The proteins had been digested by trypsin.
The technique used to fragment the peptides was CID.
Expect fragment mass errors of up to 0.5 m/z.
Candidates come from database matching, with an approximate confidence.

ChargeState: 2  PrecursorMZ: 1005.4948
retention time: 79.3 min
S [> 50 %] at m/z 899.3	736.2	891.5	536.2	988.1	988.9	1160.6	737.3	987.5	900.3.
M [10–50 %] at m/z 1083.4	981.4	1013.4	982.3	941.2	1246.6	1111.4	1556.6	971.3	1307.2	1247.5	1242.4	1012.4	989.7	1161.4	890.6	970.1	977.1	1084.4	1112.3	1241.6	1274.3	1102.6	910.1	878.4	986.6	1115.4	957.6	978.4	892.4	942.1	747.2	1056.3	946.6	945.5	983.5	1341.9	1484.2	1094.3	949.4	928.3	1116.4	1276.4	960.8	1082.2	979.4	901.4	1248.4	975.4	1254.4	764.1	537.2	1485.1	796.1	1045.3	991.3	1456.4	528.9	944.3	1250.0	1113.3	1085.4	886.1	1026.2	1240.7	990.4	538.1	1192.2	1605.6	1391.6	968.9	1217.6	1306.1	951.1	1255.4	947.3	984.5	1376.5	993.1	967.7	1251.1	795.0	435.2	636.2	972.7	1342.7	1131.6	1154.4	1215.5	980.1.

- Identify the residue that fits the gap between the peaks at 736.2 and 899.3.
  The residue mass of tyrosine (Y) is 163.1, which matches the gap of 163.1.

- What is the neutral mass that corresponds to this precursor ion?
  The value is 2008.975 Da, the product of (m/z − 1.00728) and 2.

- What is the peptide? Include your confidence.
    LYEDNEYALYTVTLFR, probability 99%

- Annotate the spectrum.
  899.3: y7
736.2: y6
536.2: y4
737.3: y6 iso1
900.3: y7 iso1
1083.4: y9
1246.6: y10
1111.4: b9
1247.5: y10 iso1
1012.4: y8
1084.4: y9 iso1
1112.3: b9 iso1
910.1: b7-17
747.2: b6-17
764.1: b6
537.2: y4 iso1
1456.4: b12-18
435.2: y3

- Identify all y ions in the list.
  y3, y4, y6, y7, y8, y9 and y10.

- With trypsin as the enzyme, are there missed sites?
  No.

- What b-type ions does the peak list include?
  b6 and b9.

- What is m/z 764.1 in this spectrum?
  m/z 764.1 is due to b6, that is, the first 6 residues (LYEDNE), charge 1+.